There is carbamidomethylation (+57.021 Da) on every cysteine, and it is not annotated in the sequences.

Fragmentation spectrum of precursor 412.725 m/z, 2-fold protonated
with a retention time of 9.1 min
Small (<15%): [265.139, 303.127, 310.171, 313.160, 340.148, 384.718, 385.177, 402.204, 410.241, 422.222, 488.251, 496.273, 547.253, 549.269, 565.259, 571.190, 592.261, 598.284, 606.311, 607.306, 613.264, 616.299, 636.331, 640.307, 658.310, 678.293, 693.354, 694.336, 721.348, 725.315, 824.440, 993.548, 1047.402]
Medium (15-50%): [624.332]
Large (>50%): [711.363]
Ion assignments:
y2 310.17
y4 496.27
y5 624.33
y6 711.36
y5-NH3 607.31
y6-H2O 693.35
y6-NH3 694.34
Matches:
* ISQSVYK 0.98
Elemental formula: C37H61N9O12
Theoretical neutral mass: 823.4440 Da
Share of listed intensity explained: 77%
Backbone bonds with an ion: 4 of 6
Organism: Periconia digitata
Observed mass: 823.435 Da
Order not shown by the fragments: S4-V5, Y6-K7

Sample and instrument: Taxonomy: Periconia digitata. Conditions of this sample: strain: Y3 (CNCM I-4278); material: mycelium. Digestion: trypsin. Data acquired on timsTOF Pro.